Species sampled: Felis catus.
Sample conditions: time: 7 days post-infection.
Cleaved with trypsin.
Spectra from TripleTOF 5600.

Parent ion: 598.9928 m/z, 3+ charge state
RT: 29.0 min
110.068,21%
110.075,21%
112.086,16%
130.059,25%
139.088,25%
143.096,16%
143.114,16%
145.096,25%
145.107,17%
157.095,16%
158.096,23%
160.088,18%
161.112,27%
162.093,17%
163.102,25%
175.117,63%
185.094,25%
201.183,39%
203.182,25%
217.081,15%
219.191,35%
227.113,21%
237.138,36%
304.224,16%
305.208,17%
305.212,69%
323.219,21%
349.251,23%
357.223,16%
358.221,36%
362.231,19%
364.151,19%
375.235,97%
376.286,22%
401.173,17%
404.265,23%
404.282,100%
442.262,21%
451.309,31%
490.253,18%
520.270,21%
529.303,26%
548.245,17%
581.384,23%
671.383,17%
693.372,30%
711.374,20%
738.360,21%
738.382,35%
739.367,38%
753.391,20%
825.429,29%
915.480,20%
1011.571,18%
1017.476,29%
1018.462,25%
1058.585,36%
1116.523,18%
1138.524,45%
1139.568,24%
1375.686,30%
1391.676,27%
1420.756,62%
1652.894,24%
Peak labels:
175.117,y1
375.235,y3
490.253,y4
738.382,y6
1138.524,y10
1391.676,y12
404.282,b1
529.303,b7^2
1420.756,b10
357.223,y3-H2O
376.286,a1
364.151,int(TDF)
112.086,imm. R-NH3
305.212,whole tag
Rank 1: (itraq8)-VPRPSTDFTDLSR [very high]
Formula: C71[13C]7H127N22[15N]O25
Theoretical neutral mass: 1793.9579 Da
Explained intensity: 35%
Backbone bonds with an ion: 6 of 12
Organism: Felis catus
Precursor neutral mass: 1793.957 Da
Residues the ladder does not order: P2-R3, P4-D7, F8-T9, L11-S12